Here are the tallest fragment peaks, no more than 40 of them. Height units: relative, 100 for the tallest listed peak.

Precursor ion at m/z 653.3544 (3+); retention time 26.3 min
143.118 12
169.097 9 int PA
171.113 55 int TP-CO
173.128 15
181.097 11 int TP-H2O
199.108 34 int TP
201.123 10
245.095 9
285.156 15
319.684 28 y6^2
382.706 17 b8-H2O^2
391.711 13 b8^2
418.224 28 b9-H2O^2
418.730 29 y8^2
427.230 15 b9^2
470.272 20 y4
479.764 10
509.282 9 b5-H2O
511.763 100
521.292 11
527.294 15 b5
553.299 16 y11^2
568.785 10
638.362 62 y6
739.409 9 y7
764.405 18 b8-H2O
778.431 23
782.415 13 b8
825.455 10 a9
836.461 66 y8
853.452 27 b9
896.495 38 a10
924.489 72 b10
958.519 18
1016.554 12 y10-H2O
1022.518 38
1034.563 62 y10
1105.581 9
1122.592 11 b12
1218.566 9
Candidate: RPATTPGTAAPTPTPAPTPR, probability 90%
PTMs: none
Molecular formula: C85H140N26O27
Error: +1.7 ppm
Stretches of unproven order: R1-T5, P6-T8, P11-T12, P15-A16, P17-R20

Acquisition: The sample material stems from Myxococcus xanthus DK 1622. Recorded for this sample: strain: DK1622 derivative. Proteins were proteolysed with trypsin. Run on Q Exactive.